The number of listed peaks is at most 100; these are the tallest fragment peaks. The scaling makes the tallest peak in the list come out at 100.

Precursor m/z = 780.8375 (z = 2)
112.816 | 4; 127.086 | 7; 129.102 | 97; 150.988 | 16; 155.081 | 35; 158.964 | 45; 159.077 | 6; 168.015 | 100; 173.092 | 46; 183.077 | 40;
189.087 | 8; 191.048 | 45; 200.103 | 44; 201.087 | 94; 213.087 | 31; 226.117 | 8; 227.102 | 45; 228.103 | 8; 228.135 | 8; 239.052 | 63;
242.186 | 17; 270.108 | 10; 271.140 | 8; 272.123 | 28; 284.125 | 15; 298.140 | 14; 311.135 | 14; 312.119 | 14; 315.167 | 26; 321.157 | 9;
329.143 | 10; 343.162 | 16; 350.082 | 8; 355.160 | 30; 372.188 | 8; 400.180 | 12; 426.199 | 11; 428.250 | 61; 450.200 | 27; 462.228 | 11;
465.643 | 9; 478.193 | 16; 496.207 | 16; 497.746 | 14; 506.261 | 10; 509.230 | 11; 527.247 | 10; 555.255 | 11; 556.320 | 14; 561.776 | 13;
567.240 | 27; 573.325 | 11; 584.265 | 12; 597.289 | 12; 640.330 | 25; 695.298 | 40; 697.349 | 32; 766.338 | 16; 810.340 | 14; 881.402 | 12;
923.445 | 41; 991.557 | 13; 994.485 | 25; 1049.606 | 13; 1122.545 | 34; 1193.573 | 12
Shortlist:
1) IKADPDGPEAQAEAC[Methylthio] (almost certain, 99%)
Modified residues: methylthio (MMTS) blocking on C15
Formula: C63H101N17O25S2
Calculated mass: 1559.6596 Da
Precursor error: +0.5 ppm
Explained intensity: 44%
Bond coverage: 10 of 14
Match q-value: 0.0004
Protein match: H/ACA ribonucleoprotein complex subunit 2 (NHP2, Q9NX24)
Residues: 4-18
Identified fragments: 168.015 (y1 +C[Methylthio]); 239.052 (y2 +A); 242.186 (b2 +IK); 428.250 (b4 +AD); 640.330 (b6 +PD); 697.349 (b7 +G); 923.445 (b9 +PE); 462.228 (b9^2+); 994.485 (b10 +A); 497.746 (b10^2+); 1122.545 (b11 +Q); 561.776 (b11^2+); 1193.573 (b12 +A); 597.289 (b12^2+); 350.082 (y3-H2O); 270.108 (int(PDG)); 271.140 (int(AQA)); 272.123 (int(AEA)); 284.125 (int(ADP)); 298.140 (int(PEA)); 311.135 (int(EAQ-H2O)); 315.167 (int(KAD)); 329.143 (int(EAQ)); 355.160 (int(GPEA)); 400.180 (int(EAQA)); 426.199 (int(PEAQ)); 496.207 (int(PDGPE)); 567.240 (int(PDGPEA))

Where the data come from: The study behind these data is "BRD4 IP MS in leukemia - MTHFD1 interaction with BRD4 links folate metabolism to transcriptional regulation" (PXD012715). Sample origin: Homo sapiens. Conditions of this sample: material: nuclear extract of leukemia cells; treatment: anti-BRD4 pull-down; extract: BRD4 immunopurification, on-bead digest. Enzymatic digestion was performed using trypsin. Fragmentation: HCD; instrument: Q Exactive.